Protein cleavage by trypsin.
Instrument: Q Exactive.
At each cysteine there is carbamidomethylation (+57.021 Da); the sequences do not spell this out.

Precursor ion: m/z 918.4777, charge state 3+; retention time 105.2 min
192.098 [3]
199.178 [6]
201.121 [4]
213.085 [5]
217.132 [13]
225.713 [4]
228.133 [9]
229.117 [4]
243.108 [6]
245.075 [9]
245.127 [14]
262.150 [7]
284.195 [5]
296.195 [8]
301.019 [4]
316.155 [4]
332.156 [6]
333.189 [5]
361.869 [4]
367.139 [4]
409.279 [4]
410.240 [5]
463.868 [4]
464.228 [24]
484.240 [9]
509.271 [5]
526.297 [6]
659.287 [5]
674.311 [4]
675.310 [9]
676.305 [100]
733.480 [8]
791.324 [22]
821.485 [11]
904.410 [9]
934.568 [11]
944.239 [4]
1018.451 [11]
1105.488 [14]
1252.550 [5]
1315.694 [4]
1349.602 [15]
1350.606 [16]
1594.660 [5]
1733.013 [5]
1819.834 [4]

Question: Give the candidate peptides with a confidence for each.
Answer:
  ALVQNPVVLLLDEPFSNLDPDMASR (0.99)

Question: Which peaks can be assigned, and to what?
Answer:
* 262.150 = y_2
* 333.189 = y_3
* 464.228 = y_4
* 676.305 = y_6
* 791.324 = y_7
* 904.410 = y_8
* 1018.451 = y_9
* 1105.488 = y_10
* 1252.550 = y_11
* 1349.602 = y_12
* 675.310 = y_12^2+
* 1819.834 = y_16
* 284.195 = b_3
* 526.297 = b_5
* 821.485 = b_8
* 934.568 = b_9
* 245.127 = y_2-NH3
* 316.155 = y_3-NH3
* 659.287 = y_6-NH3
* 509.271 = b_5-NH3
* 201.121 = internal LD-CO
* 213.085 = internal DP
* 228.133 = internal VQ
* 229.117 = internal LD
* 243.108 = internal QN
* 245.075 = internal DE
* 296.195 = internal PVV
* 332.156 = internal PFS
* 409.279 = internal PVVL
* 410.240 = internal NPVV
* 674.311 = internal PFSNLD
* 1350.606 = y_12 isotope

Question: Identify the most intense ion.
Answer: m/z 676.305 corresponds to y_6, i.e. the last 6 residues (PDMASR), charge 1+.

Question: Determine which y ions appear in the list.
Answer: y2, y3, y4, y6, y7, y8, y9, y10, y11, y12 and y16.

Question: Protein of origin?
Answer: Spermidine/putrescine import ATP-binding protein PotA (potA, A0A0K2G9S3), residues 176 to 200.

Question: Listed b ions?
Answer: b3, b5, b8 and b9.